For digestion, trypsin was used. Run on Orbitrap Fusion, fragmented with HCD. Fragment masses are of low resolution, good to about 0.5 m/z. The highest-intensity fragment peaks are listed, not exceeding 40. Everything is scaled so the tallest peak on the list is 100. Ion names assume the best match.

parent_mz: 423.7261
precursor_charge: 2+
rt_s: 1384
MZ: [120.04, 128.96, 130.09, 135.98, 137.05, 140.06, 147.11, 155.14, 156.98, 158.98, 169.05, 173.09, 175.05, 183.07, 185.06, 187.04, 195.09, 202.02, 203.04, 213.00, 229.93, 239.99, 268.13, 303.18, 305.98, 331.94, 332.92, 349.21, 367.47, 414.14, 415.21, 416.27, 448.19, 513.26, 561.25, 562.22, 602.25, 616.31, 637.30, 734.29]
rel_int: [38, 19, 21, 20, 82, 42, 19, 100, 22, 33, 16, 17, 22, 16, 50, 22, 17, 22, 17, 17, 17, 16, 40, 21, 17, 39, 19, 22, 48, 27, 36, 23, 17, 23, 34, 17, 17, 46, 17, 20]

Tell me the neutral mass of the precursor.
845.438 Da, which is the difference m/z − 1.00728 multiplied by 2.

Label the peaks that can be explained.
155.14	y1+
268.13	y2+
616.31	y5+
137.05	y1-H2O+
213.00	b2-H2O+
414.14	b4-H2O+
561.25	b5-H2O+
120.04	imm. F
562.22	b5-H2O+ iso1

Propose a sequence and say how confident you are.
1) ETSNFIK(+8.01) [confident, 99%]

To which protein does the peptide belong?
Elongation factor 1-alpha (TEF1, P02994), residues 171 to 177.

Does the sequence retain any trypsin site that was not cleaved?
None were missed.

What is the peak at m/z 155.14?
mz=155.14; ion=y1+; description=the last residue (K), charge 1+